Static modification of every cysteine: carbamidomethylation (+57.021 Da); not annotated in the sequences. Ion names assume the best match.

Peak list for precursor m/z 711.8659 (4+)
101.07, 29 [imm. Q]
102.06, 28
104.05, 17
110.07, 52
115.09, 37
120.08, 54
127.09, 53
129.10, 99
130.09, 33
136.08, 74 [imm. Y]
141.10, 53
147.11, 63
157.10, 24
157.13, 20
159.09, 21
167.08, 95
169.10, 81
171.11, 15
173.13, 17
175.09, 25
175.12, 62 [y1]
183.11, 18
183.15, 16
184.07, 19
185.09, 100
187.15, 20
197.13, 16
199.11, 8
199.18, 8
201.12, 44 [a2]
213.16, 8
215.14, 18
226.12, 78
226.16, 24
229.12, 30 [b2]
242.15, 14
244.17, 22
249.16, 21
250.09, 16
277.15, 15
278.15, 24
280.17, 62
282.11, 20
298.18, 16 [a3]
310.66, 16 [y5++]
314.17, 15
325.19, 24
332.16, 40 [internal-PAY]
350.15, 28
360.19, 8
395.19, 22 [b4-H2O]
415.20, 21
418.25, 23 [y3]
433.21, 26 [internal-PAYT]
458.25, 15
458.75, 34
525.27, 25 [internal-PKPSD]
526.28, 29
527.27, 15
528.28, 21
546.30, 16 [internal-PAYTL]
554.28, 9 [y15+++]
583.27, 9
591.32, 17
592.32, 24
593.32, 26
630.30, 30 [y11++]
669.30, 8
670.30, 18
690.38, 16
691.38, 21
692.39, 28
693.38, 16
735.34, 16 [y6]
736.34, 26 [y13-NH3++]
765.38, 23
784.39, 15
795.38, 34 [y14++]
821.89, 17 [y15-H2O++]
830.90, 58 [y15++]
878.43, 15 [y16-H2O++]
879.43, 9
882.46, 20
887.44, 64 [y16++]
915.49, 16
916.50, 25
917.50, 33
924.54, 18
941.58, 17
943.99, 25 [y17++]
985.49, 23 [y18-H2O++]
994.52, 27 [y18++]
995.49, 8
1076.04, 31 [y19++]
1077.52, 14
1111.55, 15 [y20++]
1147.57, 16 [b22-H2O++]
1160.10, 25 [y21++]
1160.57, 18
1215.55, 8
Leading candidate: LDPSIPAYTLIATQTPKPSDDSDSRR
Estimated probability: 0.99
Mods: none; Calculated monoisotopic mass: 2843.4301 Da; Matched intensity: 31%; Backbone bonds with an ion: 14 of 25; Source protein: Mog1p/PsbP-like protein (NCU06875, Q7S3H8); Protein positions: 98-123; Species: Neurospora crassa; Observed mass: 2843.434 Da

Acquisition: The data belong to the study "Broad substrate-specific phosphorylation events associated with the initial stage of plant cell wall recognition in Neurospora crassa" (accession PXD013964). The sample originates from Neurospora crassa. Experimental condition: strain: FGSC 2489; genotype: wild type; medium: Vogel's salts, pre-grown on 2% sucrose; treatment: cellobiose; dose: 0.5%; time: 2 minute. The protease here was trypsin. The mass spectrometer used for acquisition was Q Exactive.